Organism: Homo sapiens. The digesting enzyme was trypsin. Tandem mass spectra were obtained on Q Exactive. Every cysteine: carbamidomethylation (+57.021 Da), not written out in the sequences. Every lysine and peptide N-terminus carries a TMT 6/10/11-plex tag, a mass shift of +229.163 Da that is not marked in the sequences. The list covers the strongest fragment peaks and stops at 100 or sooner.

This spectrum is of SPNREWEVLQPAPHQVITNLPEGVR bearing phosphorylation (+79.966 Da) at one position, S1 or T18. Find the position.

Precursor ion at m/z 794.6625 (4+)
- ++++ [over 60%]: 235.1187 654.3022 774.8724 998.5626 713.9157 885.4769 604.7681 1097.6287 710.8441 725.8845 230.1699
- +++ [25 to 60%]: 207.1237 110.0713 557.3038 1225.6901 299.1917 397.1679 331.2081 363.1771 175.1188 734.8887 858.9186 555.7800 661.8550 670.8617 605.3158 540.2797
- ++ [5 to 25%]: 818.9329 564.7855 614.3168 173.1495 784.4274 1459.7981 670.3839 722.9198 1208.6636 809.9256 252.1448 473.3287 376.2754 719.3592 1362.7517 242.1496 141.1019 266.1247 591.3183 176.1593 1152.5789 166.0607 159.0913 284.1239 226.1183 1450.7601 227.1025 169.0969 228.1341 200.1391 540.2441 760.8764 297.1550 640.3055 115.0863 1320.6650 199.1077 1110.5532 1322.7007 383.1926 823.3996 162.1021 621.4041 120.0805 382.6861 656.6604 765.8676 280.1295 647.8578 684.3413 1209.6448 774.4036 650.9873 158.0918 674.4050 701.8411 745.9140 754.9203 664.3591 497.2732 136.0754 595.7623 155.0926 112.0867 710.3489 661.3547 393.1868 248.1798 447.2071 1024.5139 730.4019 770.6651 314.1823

Site: S1. Peptide: S(ph)PNREWEVLQPAPHQVITNLPEGVR. On the basis of b8++ at 654.3022, b10++ at 774.8724 and y9 at 998.5626, the site that fits is S1, not T18.

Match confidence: near certain, 99%
Peaks accounted for: {"y1": 175.1188, "y3": 331.2081, "y5": 557.3038, "y6": 670.3839, "y7": 784.4274, "y8": 885.4769, "y9": 998.5626, "y10": 1097.6287, "y11": 1225.6901, "y12": 1362.7517, "y13": 1459.7981, "y13++": 730.4019, "b1": 397.1679, "b4++": 382.6861, "b5++": 447.2071, "b6++": 540.2441, "b7++": 604.7681, "b8++": 654.3022, "b9++": 710.8441, "b10++": 774.8724, "b11++": 823.3996, "b12++": 858.9186, "b14+++": 650.9873, "y1-NH3": 158.0918, "y3-NH3": 314.1823, "y5-NH3": 540.2797, "y11-NH3": 1208.6636, "b7-H3PO4": 1110.5532, "b7-H3PO4++": 555.7800, "b7-H2O++": 595.7623, "b8-H3PO4++": 605.3158, "b9-H3PO4": 1322.7007, "b9-H3PO4++": 661.8550, "b9-H2O++": 701.8411, "b10-H3PO4": 1450.7601, "b10-H3PO4++": 725.8845, "b10-H2O++": 765.8676, "b11-H3PO4++": 774.4036, "b12-H3PO4++": 809.9256, "int(PA-CO)": 141.1019, "int(PA)": 169.0969, "int(PE-CO)": 199.1077, "int(QV-CO)": 200.1391, "int(PH-CO)": 207.1237, "int(QP)": 226.1183, "int(PE)": 227.1025, "int(QV)": 228.1341, "int(PH)": 235.1187, "int(LQ)": 242.1496, "int(HQ)": 266.1247, "int(PEG)": 284.1239, "int(QPA)": 297.1550, "int(PHQ)": 363.1771, "int(PEGV)": 383.1926, "immonium H": 110.0713, "immonium R-NH3": 112.0867, "immonium W": 159.0913, "intact tag": 230.1699}